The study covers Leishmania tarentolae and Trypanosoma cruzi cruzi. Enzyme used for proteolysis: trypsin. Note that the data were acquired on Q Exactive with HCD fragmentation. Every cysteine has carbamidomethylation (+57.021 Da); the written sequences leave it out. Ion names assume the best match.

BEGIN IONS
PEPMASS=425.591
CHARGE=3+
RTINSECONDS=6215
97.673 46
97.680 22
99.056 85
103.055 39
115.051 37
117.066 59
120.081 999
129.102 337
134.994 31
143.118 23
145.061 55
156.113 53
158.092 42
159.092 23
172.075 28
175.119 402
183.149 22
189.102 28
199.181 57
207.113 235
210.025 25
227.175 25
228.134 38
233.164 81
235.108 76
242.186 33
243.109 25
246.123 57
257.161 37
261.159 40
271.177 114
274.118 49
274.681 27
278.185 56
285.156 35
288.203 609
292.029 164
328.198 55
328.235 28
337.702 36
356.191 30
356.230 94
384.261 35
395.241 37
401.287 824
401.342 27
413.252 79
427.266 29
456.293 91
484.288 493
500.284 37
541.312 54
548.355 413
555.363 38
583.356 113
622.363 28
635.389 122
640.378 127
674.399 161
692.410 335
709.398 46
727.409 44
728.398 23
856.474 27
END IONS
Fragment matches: 175.119 (y1+); 288.203 (y2+); 401.287 (y3+); 548.355 (y4+); 274.681 (y4++); 635.389 (y5+); 692.410 (y6+); 115.051 (b2+); 228.134 (b3+); 356.230 (b4+); 413.252 (b5+); 484.288 (b6+); 583.356 (b7+); 640.378 (b8+); 727.409 (b9+); 158.092 (y1-NH3+); 271.177 (y2-NH3+); 384.261 (y3-NH3+); 674.399 (y6-H2O+); 337.702 (y6-H2O++); 395.241 (b5-H2O+); 622.363 (b8-H2O+); 709.398 (b9-H2O+); 856.474 (b10-H2O+); 328.235 (a4+); 456.293 (a6+); 555.363 (a7+); 117.066 (int(GS-CO)); 145.061 (int(GS)); 199.181 (int(LL-CO)); 207.113 (int(SF-CO)); 227.175 (int(LL)); 233.164 (int(FL-CO)); 235.108 (int(SF)); 242.186 (int(IK)); 257.161 (int(KGA)); 261.159 (int(FL)); 285.156 (int(GAVG)); 120.081 (Imm-F)
Top hit: GGIKGAVGSFLLR
ID confidence: very strong
Modified residues: none | Intensity explained: 82% | Bonds covered: 11 of 12 | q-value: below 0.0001 | Organism: Leishmania tarentolae